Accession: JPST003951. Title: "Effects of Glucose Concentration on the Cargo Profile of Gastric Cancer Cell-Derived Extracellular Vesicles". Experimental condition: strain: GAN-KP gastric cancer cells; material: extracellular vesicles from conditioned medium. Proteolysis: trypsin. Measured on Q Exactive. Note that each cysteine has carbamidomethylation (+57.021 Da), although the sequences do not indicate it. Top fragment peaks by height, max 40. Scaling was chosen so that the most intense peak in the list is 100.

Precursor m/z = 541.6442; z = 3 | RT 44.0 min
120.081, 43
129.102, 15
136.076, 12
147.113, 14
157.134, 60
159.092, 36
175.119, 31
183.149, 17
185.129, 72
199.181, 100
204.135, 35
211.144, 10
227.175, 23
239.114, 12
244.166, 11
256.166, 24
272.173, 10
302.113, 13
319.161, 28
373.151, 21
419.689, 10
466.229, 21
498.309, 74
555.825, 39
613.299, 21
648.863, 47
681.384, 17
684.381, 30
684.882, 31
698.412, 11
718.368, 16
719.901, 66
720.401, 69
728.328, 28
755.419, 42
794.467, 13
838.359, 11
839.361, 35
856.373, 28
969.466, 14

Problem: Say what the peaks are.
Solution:
199.18 internal LI-28
498.31 y9^2
185.13 b2
720.40 y13^2+i
719.90 y13^2
157.13 a2
648.86 y11^2
755.42 y14^2
555.83 y10^2
159.09 Imm-W
684.88 y12^2+i
175.12 y1
684.38 y12^2
256.17 b3
227.18 internal LI
373.15 internal AWD
681.38 y6-17
302.11 internal WD
794.47 y7-17
698.41 y6

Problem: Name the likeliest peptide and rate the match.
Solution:
  LAAAWDALIAQPARR (99%)

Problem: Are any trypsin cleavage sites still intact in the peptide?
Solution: Yes, 1: after R14.

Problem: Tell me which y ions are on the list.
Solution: y1, y6, y9, y10, y11, y12, y13 and y14.

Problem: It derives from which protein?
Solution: ADP-dependent glucokinase (Adpgk, Q8VDL4), residues 57 to 71.